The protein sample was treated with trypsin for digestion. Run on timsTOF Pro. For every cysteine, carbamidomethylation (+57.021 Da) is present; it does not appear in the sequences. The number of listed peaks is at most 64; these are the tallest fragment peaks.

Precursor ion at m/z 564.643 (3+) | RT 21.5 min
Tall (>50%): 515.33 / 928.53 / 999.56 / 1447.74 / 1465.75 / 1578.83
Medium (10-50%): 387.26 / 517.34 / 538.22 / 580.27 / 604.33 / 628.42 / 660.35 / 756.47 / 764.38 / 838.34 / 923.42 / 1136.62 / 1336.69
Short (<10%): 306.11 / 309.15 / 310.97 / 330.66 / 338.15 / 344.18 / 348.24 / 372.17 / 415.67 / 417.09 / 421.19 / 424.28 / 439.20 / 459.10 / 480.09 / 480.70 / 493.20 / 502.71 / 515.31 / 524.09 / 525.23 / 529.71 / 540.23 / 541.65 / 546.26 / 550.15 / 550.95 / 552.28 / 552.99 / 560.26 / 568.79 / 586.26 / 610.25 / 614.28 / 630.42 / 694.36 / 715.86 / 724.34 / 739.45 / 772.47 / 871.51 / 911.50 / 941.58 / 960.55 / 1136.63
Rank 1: ILEEAHAGDQLGALVR - 0.99
Modified residues: none
Molecular formula: C73H122N22O24
Calculated monoisotopic mass: 1690.9002 Da
Matched intensity: 61%
Cleavages seen: 11 of 15
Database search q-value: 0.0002
Explained peaks: y5 515.33; y6 628.42; y7 756.47; y8 871.51; y9 928.53; y10 999.56; y11 1136.62; y12^2+ 604.33; y13 1336.69; y14 1465.75; y15 1578.83; b7 764.38; y7-17 739.45; y9-17 911.50; y13-17^2+ 660.35; y14-18 1447.74